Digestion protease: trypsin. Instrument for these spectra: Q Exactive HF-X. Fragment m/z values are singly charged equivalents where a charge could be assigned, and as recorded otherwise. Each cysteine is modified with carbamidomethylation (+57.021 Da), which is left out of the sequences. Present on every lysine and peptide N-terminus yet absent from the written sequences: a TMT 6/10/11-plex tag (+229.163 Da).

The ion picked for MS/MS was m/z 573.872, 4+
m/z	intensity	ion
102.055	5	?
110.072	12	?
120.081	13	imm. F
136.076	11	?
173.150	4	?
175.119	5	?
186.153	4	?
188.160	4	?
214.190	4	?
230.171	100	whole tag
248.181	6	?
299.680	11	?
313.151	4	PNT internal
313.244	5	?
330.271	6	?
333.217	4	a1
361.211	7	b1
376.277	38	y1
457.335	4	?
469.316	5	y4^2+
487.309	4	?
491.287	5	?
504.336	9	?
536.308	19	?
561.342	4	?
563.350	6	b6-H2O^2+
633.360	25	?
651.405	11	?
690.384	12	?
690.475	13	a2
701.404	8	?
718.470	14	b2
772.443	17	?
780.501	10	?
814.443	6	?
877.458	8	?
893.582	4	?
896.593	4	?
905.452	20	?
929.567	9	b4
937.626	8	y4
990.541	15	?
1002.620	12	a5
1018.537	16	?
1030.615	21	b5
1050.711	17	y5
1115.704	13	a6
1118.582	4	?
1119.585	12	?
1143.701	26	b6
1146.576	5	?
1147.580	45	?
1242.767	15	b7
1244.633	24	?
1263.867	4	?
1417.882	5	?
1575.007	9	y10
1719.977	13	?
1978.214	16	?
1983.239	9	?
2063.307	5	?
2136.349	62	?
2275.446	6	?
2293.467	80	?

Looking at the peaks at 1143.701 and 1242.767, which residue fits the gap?
Taking the difference yields 99.066, in agreement with valine (V), residue mass 99.068.

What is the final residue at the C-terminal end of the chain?
The residue is lysine (K).

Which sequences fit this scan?
#1 MKPNTLVLGFKK (prob. 99%)

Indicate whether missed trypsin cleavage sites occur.
After K11; 1 in total.

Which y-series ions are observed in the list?
y1, y4, y5 and y10.